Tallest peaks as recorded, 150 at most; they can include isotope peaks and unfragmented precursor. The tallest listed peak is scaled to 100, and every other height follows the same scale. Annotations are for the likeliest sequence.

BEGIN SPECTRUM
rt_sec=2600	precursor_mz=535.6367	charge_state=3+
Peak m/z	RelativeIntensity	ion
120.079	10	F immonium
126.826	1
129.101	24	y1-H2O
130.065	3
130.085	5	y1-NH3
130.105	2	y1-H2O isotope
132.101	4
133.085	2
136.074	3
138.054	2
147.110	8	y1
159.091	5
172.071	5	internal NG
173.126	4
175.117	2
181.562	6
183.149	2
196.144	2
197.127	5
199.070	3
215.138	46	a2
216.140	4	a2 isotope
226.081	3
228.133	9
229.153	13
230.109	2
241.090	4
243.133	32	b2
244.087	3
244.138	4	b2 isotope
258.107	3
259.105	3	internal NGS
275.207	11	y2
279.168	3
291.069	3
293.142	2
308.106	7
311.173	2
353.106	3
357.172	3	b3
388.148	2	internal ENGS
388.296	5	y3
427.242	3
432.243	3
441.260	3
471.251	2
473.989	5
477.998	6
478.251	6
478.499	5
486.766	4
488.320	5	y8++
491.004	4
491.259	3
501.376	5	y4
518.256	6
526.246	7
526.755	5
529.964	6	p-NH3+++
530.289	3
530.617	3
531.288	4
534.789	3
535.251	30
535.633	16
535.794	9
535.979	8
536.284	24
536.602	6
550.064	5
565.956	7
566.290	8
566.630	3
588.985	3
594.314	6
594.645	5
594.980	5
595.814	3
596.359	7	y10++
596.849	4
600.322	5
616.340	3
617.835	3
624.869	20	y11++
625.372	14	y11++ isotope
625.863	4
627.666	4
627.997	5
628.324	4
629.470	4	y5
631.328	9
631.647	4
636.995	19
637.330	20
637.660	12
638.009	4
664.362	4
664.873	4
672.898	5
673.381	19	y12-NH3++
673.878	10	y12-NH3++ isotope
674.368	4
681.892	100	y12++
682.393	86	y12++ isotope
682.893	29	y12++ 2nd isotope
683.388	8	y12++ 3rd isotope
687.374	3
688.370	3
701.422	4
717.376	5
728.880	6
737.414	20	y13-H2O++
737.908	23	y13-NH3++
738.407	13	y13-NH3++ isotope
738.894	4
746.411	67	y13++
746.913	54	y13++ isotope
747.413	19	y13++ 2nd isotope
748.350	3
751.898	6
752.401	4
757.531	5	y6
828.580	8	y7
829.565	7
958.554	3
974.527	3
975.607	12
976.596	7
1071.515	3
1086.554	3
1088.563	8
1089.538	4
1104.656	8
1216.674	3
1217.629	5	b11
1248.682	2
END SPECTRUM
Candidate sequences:
* IENGSEFAQKLLKK (99%)
Modified residues: none; Precursor error: -3.2 ppm; Bond coverage: 12 of 13; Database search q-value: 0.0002; From protein: Extracellular glycoprotein lacritin (LACRT, Q9GZZ8); Measured neutral mass: 1603.888 Da; Residues the ladder does not order: S5-E6

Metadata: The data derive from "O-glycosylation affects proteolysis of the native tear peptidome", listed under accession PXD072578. This sample is of Homo sapiens origin. Conditions of this sample: material: tear fluid; extract: endogenous peptides (10 kDa filtrate). The spectra come from peptides that were not subjected to protease digestion. Acquisition: HCD on Orbitrap Eclipse.